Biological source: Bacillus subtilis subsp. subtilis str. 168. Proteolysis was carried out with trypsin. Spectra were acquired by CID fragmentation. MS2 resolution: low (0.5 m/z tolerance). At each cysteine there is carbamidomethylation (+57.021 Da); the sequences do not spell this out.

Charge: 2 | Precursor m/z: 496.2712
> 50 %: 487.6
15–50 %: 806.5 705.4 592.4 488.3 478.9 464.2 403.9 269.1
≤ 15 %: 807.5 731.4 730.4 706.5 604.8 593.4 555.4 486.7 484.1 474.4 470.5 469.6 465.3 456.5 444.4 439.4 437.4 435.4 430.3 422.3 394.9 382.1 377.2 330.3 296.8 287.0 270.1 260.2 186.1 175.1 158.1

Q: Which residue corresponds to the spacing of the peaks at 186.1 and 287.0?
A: For a gap of 100.9, the match is threonine (T), with residue mass 101.0.

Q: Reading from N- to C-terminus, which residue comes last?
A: Arginine [R].

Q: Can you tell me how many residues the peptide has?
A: Peptide length = 9 residues.

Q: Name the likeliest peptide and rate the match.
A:
1. NATIKSAMR, probability 0.99

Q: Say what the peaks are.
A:
ion	m/z
y1	175.1
b2	186.1
b3-H2O	269.1
b3	287.0
y5²⁺	296.8
y3	377.2
b4-H2O	382.1
y7-H2O²⁺	394.9
y7²⁺	403.9
y8²⁺	439.4
y4	464.2
y4+i	465.3
precursor-H2O²⁺	487.6
y5	592.4
y5+i	593.4
y6	705.4
y6+i	706.5
y7	806.5
y7+i	807.5

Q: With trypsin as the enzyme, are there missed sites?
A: The missed-cleavage count is 1, with no cut after K5.

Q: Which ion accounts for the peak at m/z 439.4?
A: Ion y8²⁺ is the peak at m/z 439.4: the last 8 residues (ATIKSAMR), charge 2+.